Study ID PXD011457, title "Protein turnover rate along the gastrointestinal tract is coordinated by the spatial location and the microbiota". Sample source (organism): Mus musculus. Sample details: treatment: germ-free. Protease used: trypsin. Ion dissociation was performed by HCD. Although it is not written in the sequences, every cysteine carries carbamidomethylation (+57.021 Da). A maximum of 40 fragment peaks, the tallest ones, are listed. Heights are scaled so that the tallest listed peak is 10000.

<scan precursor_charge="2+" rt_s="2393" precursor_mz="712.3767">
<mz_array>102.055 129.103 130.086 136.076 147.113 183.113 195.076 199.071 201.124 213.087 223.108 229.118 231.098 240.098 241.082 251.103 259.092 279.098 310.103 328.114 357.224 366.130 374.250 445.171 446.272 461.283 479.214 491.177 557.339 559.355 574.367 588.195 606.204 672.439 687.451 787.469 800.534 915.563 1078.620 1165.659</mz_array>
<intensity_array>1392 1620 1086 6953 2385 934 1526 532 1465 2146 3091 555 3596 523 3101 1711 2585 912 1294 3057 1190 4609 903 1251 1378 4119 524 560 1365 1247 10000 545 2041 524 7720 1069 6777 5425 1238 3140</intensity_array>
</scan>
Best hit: EESYDLILSRAK (confidence 99%)
Chemical formula: C62H102N16O22 | Error: +2.4 ppm | Matched intensity: 87% | Bond coverage: 9 of 11 | Source protein: Glutathione S-transferase A4 (Gsta4, P24472) | Organism: Mus musculus | Neutral mass: 1422.739 Da | Residues the ladder does not order: R10-A11
Peak annotations:
y1 +K: 147.113
y3 +RA: 374.250
y4 +S: 461.283
y5 +L: 574.367
y6 +I: 687.451
y7 +L: 800.534
y8 +D: 915.563
y9 +Y: 1078.620
y10 +S: 1165.659
b2 +EE: 259.092
y1-18: 129.103
y1-17: 130.086
y2-17: 201.124
y3-17: 357.224
y5-17: 557.339
b2-18: 241.082
b3-18: 328.114
b4-18: 491.177
b5-18: 606.204
a1: 102.055
a2: 231.098
SY-28 internal: 223.108
DL internal: 229.118
SY internal: 251.103
YD internal: 279.098
SYD internal: 366.130
SYDL internal: 479.214
imm Y: 136.076